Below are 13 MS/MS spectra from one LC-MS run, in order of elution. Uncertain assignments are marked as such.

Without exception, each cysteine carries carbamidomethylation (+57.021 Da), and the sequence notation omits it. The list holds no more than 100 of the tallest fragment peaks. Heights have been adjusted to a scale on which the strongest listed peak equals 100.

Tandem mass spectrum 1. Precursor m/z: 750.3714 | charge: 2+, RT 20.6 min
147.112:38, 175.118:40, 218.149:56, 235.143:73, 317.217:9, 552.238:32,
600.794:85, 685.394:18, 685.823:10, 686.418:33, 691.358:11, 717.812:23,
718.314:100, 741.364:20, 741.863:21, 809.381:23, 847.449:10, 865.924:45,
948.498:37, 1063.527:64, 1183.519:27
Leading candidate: GLEHDTGVSATDVAK (prob. 0.99)
PTMs: none; Matched intensity: 56%
Fragment assignments:
y12++: 600.794
y11: 1063.527
y2: 218.149
y1: 147.112
y10: 948.498
b5: 552.238
b12: 1183.519
b8: 809.381
precursor-H2O++ isotope: 741.863
precursor-H2O++: 741.364
y7: 691.358
y9: 847.449
y3: 317.217

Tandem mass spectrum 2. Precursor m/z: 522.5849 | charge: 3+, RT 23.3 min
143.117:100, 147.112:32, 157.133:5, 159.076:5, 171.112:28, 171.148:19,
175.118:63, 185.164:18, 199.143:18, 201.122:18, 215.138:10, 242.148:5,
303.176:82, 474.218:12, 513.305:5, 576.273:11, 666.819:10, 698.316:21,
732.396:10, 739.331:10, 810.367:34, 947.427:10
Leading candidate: GLM(ox)TTVHAYTGDQR (prob. 0.65); alternatively GIM(ox)TTVHAYTGDQR (prob. 0.30)
The I/L forms fit the peaks equally well.
Fragment assignments (first sequence):
a2: 143.117
y2: 303.176
y1: 175.118
y7: 810.367
b2: 171.112
y12++: 698.316
internal-TV: 201.122
y8++: 474.218
y5: 576.273
y8: 947.427
y6: 739.331
internal-TG: 159.076

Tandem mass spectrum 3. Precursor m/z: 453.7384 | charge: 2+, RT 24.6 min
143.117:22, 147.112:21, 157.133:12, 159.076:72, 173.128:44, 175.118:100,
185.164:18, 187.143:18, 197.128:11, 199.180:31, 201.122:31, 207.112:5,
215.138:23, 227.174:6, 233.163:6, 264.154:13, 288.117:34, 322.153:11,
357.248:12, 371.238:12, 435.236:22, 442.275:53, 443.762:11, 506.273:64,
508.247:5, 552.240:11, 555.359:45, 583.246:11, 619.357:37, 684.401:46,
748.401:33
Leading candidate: SAELALM(ox)R (prob. 0.95)
PTMs: oxidation on M7; Matched intensity: 63%
Fragment assignments:
y1: 175.118
b2: 159.076
y4: 506.273
y4-CH4SO: 442.275
y6-CH4SO: 684.401
y5-CH4SO: 555.359
y5: 619.357
b3: 288.117
y6: 748.401
y3: 435.236
y3-CH4SO: 371.238
y2: 322.153

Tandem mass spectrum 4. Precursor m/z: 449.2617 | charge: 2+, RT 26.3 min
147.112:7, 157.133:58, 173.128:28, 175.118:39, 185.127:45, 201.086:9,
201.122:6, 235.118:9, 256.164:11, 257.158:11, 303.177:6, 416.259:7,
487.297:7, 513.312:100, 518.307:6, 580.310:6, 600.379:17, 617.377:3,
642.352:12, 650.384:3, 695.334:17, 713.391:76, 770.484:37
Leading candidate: ALAEPLGAR (prob. 0.90)
PTMs: none; Matched intensity: 72%
Fragment assignments:
y5: 513.312
y7: 713.391
a2: 157.133
b2: 185.127
y1: 175.118
y6: 642.352
b3: 256.164
y5++: 257.158
internal-AE: 201.086
y4: 416.259
y3: 303.177

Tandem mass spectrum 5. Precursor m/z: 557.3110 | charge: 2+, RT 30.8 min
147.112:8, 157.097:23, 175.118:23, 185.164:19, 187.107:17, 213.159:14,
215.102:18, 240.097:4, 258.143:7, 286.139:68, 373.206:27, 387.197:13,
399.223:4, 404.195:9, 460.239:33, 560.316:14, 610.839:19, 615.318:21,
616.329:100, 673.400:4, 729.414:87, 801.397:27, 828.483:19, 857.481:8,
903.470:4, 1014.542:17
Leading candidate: VGEVLGVSPEK (prob. 0.99)
PTMs: none; Matched intensity: 73%
Fragment assignments:
y6: 616.329
y7: 729.414
b3: 286.139
y4: 460.239
y3: 373.206
b2: 157.097
internal-VL-CO: 185.164
y8: 828.483
y10: 1014.542
internal-VS: 187.107
internal-VL: 213.159
y1: 147.112
a3: 258.143
internal-GEVL: 399.223

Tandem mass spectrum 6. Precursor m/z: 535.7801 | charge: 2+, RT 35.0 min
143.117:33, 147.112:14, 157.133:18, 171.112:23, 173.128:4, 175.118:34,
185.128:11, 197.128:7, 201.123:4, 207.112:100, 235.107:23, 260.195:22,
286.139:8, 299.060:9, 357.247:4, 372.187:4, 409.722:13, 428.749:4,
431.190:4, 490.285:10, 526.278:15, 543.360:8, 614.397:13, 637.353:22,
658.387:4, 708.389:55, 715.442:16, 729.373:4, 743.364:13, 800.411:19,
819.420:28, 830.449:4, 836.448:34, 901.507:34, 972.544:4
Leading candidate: AYQAFTEIK (prob. 0.90); alternatively AYQAFTELK (prob. 0.05)
The I/L forms fit the peaks equally well.
PTMs: none; Matched intensity: 52%
Fragment assignments (first sequence):
a2: 207.112
y6: 708.389
y7: 836.448
y7-NH3: 819.420
b2: 235.107
y2: 260.195
y5: 637.353
y1: 147.112
y7-H2O++: 409.722
y4: 490.285
Probable second peptide in the scan: VADATAIALAR (2+, m/z 536.31): b2 171.112, y1 175.118, b3 286.139, y5 543.360, y6 614.397, y7 715.442, y9 901.507, y10 972.544

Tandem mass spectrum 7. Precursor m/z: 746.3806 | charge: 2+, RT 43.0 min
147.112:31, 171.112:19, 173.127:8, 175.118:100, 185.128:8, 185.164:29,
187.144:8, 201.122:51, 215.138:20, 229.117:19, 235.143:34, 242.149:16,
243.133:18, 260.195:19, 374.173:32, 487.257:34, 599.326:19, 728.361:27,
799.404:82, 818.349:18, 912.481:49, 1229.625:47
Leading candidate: unknown

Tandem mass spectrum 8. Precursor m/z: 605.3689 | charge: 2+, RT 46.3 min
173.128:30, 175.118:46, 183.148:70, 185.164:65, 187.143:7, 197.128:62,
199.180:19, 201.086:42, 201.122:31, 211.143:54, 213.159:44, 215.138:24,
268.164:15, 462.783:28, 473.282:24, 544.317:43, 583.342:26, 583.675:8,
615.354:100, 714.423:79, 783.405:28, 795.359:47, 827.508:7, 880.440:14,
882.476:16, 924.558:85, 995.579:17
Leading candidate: LTAPLVAAGAVAR (prob. 0.99)
PTMs: none; Matched intensity: 73%
Fragment assignments:
y7: 615.354
y10: 924.558
y8: 714.423
internal-PL-CO: 183.148
internal-LV-CO: 185.164
b2-H2O: 197.128
internal-PL: 211.143
y1: 175.118
internal-LV: 213.159
y6: 544.317
y10++: 462.783
y5: 473.282
b2: 215.138
b3-H2O: 268.164
a2: 187.143
y9: 827.508

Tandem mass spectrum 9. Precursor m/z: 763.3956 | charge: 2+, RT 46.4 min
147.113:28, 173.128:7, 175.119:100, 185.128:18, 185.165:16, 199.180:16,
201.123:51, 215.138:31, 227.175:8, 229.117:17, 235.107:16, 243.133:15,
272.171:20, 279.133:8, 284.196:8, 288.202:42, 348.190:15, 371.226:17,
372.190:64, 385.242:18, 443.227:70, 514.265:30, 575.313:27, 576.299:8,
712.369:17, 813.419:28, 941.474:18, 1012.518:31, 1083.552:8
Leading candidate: (pyro)-QFLAAAQTHGTEIR (prob. 0.99)
PTMs: cyclisation to pyroglutamate on the N-terminus; Matched intensity: 66%
Fragment assignments:
y1: 175.119
b4: 443.227
b3: 372.190
y2: 288.202
y9: 1012.518
internal-EI-CO: 215.138
b5: 514.265
y7: 813.419
y5: 575.313
y8: 941.474
internal-LA: 185.128
y6: 712.369
internal-EI: 243.133
y10: 1083.552

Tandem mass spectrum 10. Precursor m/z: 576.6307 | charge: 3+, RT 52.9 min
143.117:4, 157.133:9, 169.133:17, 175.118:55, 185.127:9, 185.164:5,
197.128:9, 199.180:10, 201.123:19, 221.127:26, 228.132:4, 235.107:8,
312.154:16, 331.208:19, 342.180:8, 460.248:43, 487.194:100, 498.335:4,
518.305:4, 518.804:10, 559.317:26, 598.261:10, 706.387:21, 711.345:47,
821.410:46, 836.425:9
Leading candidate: LAEHM(ox)IPVDFVEGVR (prob. 0.98)
PTMs: oxidation on M5; Matched intensity: 61%
Fragment assignments:
y1: 175.118
b6: 711.345
y7: 821.410
y4: 460.248
y5: 559.317
y6: 706.387
y3: 331.208
internal-PV-CO: 169.133
internal-PVD: 312.154
b5: 598.261
b2: 185.127
internal-PV: 197.128
a2: 157.133

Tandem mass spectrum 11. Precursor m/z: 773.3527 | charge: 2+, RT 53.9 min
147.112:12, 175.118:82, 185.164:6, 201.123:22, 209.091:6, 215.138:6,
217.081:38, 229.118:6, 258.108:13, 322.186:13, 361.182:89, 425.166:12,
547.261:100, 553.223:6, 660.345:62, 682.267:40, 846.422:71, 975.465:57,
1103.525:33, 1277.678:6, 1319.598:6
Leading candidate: EPSEQEWLWGER (prob. 0.99)
PTMs: none; Matched intensity: 90%
Fragment assignments:
y4: 547.261
y3: 361.182
y1: 175.118
y6: 846.422
y5: 660.345
y7: 975.465
b6-H2O: 682.267
internal-SE: 217.081
y8: 1103.525
internal-EQ: 258.108
b4-H2O: 425.166
b5-H2O: 553.223
b2-H2O: 209.091
y10: 1319.598

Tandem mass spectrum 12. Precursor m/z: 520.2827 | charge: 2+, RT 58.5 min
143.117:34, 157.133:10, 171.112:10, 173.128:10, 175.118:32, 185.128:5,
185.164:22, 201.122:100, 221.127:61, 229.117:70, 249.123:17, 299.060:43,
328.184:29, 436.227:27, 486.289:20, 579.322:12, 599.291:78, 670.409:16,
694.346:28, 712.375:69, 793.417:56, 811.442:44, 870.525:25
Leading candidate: DIVLYGFGR (prob. 0.90)
PTMs: none; Matched intensity: 55%
Fragment assignments:
a2: 201.122
y5: 599.291
b2: 229.117
y6: 712.375
y7: 811.442
y1: 175.118
b3: 328.184
y4: 436.227

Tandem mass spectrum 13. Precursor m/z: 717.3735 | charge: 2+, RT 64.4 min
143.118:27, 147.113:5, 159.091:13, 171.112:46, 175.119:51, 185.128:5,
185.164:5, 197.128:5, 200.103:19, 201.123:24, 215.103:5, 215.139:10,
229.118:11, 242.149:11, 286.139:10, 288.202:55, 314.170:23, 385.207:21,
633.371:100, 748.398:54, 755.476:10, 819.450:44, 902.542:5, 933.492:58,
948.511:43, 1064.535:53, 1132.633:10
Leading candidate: VAAQMNWPLTFR (prob. 0.99)
PTMs: none; Matched intensity: 60%
Fragment assignments:
y5: 633.371
y7: 933.492
y8: 1064.535
y1: 175.119
b2: 171.112
y6: 819.450
a2: 143.118
internal-AQ: 200.103
immonium W: 159.091
b3: 242.149
internal-LT: 215.139
internal-LT-H2O: 197.128

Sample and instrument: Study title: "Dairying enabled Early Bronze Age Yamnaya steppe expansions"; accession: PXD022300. Ancient dental calculus from individuals of the western Eurasian steppe, from the Eneolithic to the Late Bronze Age, was analysed by shotgun palaeoproteomics. The aim was to detect dietary milk proteins and their animal source, and to test whether dairying began at the start of the Early Bronze Age. Each run is one individual's calculus extract. Recorded for this sample: organism: Homo sapiens; material: dental calculus (ancient). Digestion was done with trypsin. The experiment used Q Exactive HF as its mass spectrometer.